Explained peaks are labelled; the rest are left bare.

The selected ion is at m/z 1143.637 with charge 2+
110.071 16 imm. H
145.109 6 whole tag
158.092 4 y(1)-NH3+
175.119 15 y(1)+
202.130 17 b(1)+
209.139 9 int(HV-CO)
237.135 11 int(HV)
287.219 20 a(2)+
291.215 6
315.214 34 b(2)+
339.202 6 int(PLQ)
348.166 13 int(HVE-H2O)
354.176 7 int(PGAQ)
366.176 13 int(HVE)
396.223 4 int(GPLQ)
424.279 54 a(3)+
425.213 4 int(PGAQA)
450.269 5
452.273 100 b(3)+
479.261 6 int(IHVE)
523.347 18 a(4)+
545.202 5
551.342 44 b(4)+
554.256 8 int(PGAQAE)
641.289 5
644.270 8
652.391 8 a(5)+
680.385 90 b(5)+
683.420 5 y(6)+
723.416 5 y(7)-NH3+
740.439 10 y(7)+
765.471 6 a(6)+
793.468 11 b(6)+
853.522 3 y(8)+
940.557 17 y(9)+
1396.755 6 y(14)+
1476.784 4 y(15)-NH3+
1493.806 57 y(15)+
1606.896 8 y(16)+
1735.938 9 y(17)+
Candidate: (+144.10)-GIHVEIPGAQAESLGPLQVAR
Chance of being right: 0.99
Modifications: an iTRAQ 4-plex tag on the N-terminus | Chemical formula: C98[13C]3H168N29[15N]O30 | Calculated mass: 2285.2614 Da | Intensity explained: 96% | Backbone bonds with an ion: 12 of 20 | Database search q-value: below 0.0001 | Measured neutral mass: 2285.259 Da

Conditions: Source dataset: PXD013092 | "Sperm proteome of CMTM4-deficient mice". The biological source of the sample is Mus musculus. The sample: material: sperm; itraq mix: Cmtm4 knockout and wild type. Proteins were cut into peptides with trypsin. The experiment used Q Exactive as its mass spectrometer.